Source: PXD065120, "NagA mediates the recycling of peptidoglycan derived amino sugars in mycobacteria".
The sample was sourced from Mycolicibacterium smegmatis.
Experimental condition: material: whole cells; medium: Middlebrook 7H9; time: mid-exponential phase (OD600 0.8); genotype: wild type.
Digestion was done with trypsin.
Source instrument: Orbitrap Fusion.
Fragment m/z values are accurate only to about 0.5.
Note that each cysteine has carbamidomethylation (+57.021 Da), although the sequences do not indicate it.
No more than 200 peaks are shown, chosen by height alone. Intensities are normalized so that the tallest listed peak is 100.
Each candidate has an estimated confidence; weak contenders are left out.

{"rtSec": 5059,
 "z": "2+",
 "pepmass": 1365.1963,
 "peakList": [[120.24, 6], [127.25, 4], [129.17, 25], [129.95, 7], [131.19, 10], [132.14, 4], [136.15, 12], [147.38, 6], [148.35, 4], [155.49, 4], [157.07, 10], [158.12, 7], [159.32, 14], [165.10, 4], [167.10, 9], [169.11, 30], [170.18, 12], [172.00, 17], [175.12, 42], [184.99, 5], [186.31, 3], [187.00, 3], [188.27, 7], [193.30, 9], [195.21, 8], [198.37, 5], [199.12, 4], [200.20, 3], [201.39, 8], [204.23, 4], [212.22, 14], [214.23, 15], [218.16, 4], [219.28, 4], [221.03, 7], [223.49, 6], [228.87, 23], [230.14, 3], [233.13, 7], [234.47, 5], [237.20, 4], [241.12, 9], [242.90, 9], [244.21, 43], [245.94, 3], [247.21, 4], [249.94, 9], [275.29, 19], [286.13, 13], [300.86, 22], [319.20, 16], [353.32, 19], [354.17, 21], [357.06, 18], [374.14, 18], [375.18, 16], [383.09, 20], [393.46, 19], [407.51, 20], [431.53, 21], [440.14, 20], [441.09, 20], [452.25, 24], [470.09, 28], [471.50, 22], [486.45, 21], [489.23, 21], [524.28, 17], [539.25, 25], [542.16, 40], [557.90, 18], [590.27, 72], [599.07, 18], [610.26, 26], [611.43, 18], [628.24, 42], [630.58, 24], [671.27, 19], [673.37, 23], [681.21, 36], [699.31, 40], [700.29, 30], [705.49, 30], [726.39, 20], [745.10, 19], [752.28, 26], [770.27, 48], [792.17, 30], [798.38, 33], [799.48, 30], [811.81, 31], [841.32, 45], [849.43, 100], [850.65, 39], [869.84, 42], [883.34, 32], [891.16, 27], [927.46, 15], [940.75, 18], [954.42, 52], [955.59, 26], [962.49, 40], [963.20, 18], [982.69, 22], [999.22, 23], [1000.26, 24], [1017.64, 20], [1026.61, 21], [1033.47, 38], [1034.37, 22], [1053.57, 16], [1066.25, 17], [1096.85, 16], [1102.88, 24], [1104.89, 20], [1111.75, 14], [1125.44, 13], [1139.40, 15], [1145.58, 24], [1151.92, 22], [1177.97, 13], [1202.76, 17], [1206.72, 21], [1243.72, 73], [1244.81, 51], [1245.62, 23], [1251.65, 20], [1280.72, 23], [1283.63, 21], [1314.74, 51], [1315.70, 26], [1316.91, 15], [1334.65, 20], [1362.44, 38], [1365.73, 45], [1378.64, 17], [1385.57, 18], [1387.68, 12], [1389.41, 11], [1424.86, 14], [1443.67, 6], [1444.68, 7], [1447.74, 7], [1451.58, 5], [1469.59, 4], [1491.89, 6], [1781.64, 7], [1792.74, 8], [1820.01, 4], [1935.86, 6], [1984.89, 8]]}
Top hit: VPGGSGGGSAAALAAYQAPLAIGSDTGGSIR (prob. 0.99)
Calculated mass: 2728.3780 Da
Mass error: +0.0 ppm
Bond coverage: 11 of 30
From protein: Glutamyl-tRNA(Gln) amidotransferase subunit A (gatA, I7FB57)
Precursor neutral mass: 2728.378 Da
Order taken from the database: V1-A11, A12-A14, A15-Q17, P19-L20, G23-S24, G27-I30
Ion assignments: [(136.15, "immonium Y"), (157.07, "y1-H2O+"), (169.11, "a2+"), (175.12, "y1+"), (489.23, "y5+"), (590.27, "y6+"), (699.31, "a10+"), (705.49, "y7+"), (798.38, "b11+"), (849.43, "y9+"), (962.49, "y10+"), (1033.47, "y11+"), (1034.37, "y11+ M+1"), (1053.57, "b14+"), (1243.72, "y13+"), (1244.81, "y13+ M+1"), (1314.74, "y14+"), (1387.68, "a17+"), (1469.59, "b18-NH3+")]